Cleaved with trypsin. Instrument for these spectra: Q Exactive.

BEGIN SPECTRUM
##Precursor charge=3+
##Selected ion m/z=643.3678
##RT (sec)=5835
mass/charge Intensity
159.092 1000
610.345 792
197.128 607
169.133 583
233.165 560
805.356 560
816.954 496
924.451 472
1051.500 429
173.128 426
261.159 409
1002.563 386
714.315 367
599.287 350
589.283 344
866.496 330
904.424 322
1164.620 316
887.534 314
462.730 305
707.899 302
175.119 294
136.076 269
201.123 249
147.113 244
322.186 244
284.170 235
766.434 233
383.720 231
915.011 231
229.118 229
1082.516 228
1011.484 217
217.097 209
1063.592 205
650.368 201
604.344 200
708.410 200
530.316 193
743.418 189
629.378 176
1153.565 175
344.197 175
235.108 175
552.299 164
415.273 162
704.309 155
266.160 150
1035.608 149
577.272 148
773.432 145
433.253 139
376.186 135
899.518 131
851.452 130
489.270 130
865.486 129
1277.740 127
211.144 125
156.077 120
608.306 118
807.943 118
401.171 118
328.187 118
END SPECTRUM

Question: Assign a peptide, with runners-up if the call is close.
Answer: VPVFAHLEGIVHVFVHK (firm)

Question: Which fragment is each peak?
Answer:
147.113 y1
169.133 a2
197.128 b2
266.160 y2-H2O
284.170 y2
322.186 int AHL
344.197 int PVF
383.720 y6^2
433.253 y7^2
610.345 y16^3
629.378 y5
650.368 b12^2
707.899 y12^2
743.418 y13^2
766.434 y6
773.432 b14^2
807.943 y14-H2O^2
816.954 y14^2
866.496 y15^2
915.011 y16^2
1035.608 y9
1063.592 b10
1277.740 y11